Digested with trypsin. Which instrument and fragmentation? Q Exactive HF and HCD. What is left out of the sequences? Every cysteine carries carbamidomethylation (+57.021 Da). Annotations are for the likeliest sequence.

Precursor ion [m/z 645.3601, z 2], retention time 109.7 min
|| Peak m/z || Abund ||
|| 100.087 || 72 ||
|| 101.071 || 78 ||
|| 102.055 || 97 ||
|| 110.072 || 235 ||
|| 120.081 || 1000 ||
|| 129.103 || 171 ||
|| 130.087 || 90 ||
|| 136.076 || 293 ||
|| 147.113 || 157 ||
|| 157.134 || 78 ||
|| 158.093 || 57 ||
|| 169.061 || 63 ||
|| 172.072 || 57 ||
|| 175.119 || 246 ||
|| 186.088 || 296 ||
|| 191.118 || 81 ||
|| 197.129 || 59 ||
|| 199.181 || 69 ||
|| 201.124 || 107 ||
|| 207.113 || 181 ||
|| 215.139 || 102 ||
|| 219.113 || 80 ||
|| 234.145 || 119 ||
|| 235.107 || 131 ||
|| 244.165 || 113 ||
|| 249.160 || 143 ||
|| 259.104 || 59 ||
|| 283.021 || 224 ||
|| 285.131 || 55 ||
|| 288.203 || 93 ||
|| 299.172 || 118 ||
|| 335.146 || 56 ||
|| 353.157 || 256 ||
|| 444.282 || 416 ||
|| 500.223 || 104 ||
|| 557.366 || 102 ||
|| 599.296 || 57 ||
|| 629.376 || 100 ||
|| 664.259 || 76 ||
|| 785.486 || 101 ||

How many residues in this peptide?
The peptide is 12 residues long.

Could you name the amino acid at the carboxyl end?
It is lysine (K).

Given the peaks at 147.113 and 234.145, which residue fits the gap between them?
The two peaks differ by 87.032; this matches serine (S), residue mass 87.032.

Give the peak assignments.
y1 +K 147.11
y2 +S 234.15
y4 +PL 444.28
y5 +L 557.37
b2 +FS 235.11
y1-18 129.10
y1-17 130.09
a2 207.11
internal SGN 259.10
E immonium 102.06
F immonium 120.08

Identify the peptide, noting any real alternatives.
FSGNVEVLPLSK
Confidence: very high
Close rivals: none close

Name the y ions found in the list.
y1, y2, y4 and y5.

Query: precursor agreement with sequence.
The m/z calculates to 645.3586, so the error is +2.3 ppm.

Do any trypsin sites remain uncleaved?
None.

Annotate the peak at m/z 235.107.
The m/z 235.107 peak is b2, meaning the first 2 residues (FS), charge 1+.